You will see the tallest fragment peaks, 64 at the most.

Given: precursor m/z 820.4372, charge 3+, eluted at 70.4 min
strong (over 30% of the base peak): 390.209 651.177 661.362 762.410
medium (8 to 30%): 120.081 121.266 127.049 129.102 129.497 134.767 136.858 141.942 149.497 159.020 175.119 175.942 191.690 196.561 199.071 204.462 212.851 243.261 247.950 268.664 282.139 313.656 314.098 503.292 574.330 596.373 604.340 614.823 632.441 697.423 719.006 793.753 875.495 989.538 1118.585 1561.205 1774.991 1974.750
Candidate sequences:
1. DKIVQLVDTDTIENLTSALSQR [near certain, 99%]
Mods: none
Formula: C104H179N29O39
Precursor mass error: -0.7 ppm
Explained intensity: 41%
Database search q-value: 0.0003
Protein: Protein YdeJ (ydeJ, P31131)
Residues: 6-27
Species: Escherichia coli
Neutral mass: 2458.290 Da
Fragment assignments:
y1	175.12
y3	390.21
y4	503.29
y5	574.33
b11^2+	614.82
y6	661.36
b6	697.42
y7	762.41
y8	875.50
y9	989.54
y10	1118.59

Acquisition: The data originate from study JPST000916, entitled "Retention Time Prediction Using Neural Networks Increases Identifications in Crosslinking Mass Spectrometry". Sample organism: Escherichia coli. Sample conditions: material: Fanconi anaemia monoubiquitin ligase complex; extract: SCX fractionation; fraction: SCX 25 to 28. Enzyme: trypsin. Analysis was carried out on Q Exactive.